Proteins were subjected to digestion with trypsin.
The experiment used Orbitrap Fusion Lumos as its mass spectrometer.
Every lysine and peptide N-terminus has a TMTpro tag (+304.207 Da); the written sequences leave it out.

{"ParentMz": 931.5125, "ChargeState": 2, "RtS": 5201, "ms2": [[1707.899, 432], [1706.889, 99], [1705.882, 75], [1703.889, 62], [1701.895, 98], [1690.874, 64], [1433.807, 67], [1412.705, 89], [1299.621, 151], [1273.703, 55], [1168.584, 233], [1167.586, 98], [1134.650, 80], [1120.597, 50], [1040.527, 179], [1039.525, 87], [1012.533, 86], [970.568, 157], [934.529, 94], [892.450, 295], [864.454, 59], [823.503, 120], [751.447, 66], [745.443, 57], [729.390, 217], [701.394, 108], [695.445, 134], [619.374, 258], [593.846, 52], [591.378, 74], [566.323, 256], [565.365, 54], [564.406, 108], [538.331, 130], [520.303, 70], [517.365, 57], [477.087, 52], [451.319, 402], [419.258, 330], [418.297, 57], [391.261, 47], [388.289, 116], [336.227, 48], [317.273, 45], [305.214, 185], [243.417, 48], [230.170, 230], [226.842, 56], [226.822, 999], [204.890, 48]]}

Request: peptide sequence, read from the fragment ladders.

Precursor record: m/z 931.5125 | charge 2+ | neutral mass 1861.010 Da.

Stepping through the y ions from the C-terminus, beginning from water plus a proton (19.018):
y1 451.319: +432.301 = K(+304.21)
y2 564.406: +113.087 = L/I
y3 695.445: +131.039 = M
y4 823.503: +128.058 = Q
y5 970.568: +147.065 = F
Difference between MH+ and the last y ion: 891.45 = residues left unassigned

b series (read from the N-terminus; start 1.007, a proton):
b1 419.258: +418.251 = N with the terminal +304.21
b2 566.323: +147.065 = F
b3 729.390: +163.067 = Y
b4 892.450: +163.060 = Y
b5 1039.525: +147.075 = F
b6 1167.586: +128.061 = Q
Gap between the last b ion and the whole peptide (MH+, less water): 676.42 = residues left unassigned

Result: NFYYFQMLK, 1861.009 Da (calculated). The mass differences alone cannot distinguish L from I.

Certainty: 99%
Fragment matches: 451.319 (y1), 564.406 (y2), 695.445 (y3), 823.503 (y4), 970.568 (y5), 419.258 (b1), 566.323 (b2), 729.390 (b3), 892.450 (b4), 1039.525 (b5), 1167.586 (b6), 391.261 (a1), 538.331 (a2), 701.394 (a3), 864.454 (a4), 305.214 (cleaved tag)